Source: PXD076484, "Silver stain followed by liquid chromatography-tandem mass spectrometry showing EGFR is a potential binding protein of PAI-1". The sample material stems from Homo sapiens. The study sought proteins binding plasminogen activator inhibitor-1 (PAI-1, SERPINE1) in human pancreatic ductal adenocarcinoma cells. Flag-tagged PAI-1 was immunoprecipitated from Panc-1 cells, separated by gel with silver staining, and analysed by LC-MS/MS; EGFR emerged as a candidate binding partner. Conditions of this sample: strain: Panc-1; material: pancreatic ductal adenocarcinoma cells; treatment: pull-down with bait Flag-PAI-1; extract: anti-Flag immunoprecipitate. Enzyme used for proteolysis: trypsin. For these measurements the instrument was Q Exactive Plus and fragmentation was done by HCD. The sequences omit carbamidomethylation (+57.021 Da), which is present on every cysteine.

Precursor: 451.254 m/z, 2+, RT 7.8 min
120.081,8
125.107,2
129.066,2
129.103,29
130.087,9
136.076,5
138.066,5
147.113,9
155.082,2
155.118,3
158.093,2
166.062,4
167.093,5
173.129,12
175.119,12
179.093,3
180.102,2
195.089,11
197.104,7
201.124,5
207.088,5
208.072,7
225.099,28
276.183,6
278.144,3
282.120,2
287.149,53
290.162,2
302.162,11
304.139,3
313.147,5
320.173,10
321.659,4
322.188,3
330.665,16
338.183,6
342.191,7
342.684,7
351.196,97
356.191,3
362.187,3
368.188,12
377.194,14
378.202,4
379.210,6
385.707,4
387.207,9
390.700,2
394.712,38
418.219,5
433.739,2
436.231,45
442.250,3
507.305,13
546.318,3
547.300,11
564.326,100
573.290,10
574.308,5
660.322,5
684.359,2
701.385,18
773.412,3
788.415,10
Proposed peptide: LSHGGFRK
Match probability: 99%
Also possible: -
Monoisotopic mass: 900.4930 Da | Intensity explained: 64% | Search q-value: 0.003 | From protein: Interleukin enhancer-binding factor 2 (ILF2, Q12905) | Position in protein: 321-328 | Species: Homo sapiens | Observed mass: 900.493 Da | Peptide ends: one end was not made by the enzyme
Labelled peaks: {"Imm-F": 120.081, "y(1)-H2O": 129.103, "y(1)-NH3": 130.087, "y(1)": 147.113, "internal-HG-CO": 167.093, "a(2)": 173.129, "internal-HG": 195.089, "internal-SH-CO": 197.104, "b(2)": 201.124, "internal-SH-H2O": 207.088, "internal-SH": 225.099, "internal-SHG": 282.120, "b(3)-H2O": 320.173, "b(3)": 338.183, "y(6)-NH3++": 342.684, "y(6)++": 351.196, "b(4)-H2O": 377.194, "b(7)++": 378.202, "y(7)-H2O++": 385.707, "y(7)++": 394.712, "internal-GGFR": 418.219, "prec-H2O++": 442.250, "y(4)": 507.305, "y(5)-NH3": 547.300, "y(5)": 564.326, "y(6)-NH3": 684.359, "y(6)": 701.385, "y(7)": 788.415}